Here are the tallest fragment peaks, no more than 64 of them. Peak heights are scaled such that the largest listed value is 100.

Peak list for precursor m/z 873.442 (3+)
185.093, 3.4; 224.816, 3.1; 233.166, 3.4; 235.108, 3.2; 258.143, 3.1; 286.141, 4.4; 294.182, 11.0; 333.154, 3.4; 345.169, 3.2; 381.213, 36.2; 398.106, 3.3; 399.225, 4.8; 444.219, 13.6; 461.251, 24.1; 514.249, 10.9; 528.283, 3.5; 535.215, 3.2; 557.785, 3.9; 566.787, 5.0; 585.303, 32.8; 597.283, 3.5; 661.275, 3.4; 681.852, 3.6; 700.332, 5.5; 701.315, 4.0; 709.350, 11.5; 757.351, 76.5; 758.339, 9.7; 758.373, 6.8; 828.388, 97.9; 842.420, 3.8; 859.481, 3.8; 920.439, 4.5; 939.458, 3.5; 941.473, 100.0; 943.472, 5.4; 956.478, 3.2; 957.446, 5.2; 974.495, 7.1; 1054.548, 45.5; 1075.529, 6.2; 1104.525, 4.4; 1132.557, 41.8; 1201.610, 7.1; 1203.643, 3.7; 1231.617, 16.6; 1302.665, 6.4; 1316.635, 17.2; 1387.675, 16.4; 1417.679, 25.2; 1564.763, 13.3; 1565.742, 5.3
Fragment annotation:
| m/z | ion |
|---|---|
| 294.182 | y(2) +FK |
| 381.213 | y(3) +S |
| 528.283 | y(4) +F |
| 585.303 | y(5) +G |
| 700.332 | y(6) +D |
| 757.351 | y(7) +G |
| 828.388 | y(8) +A |
| 941.473 | y(9) +L |
| 1054.548 | y(10) +I |
| 1201.610 | y(11) +F |
| 1316.635 | y(12) +D |
| 1387.675 | y(13) +A |
| 461.251 | b(4) |
| 859.481 | b(8) |
| 974.495 | b(9) +D |
| 1075.529 | b(10) +T |
| 1132.557 | b(11) +G |
| 566.787 | b(11)²⁺ |
| 1231.617 | b(12) +V |
| 1302.665 | b(13) +A |
| 1417.679 | b(14) +D |
| 709.350 | b(14)²⁺ |
| 1564.763 | b(15) +F |
| 444.219 | b(4)-NH3 |
| 956.478 | b(9)-H2O |
| 557.785 | b(11)-H2O²⁺ |
| 1203.643 | a(12) |
| 185.093 | internal-PS |
| 235.108 | internal-FS |
| 258.143 | internal-TGV |
| 286.141 | internal-VAD |
| 333.154 | internal-QGF |
| 399.225 | internal-PSIT |
| 514.249 | internal-PSITD |
Proposed peptide: KQGFPSITDTGVADFILAGDGFSFK
Certainty: near certain
Could also be: none in contention
Mods: none
Chemical formula: C121H180N28O37
Matched intensity: 89%
Cleavages seen: 17 of 24
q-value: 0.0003
Source protein: Uncharacterized protein (BJF96_g1840, A0A2J8DXG3)
Position in protein: 594-618

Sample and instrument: The sample under study is from Verticillium dahliae JR2. Enzymatic digestion was performed using trypsin. The spectra were recorded on Q Exactive HF. Peaks come from MaxQuant's processed lists, in which most multiply charged fragments are given as 1+.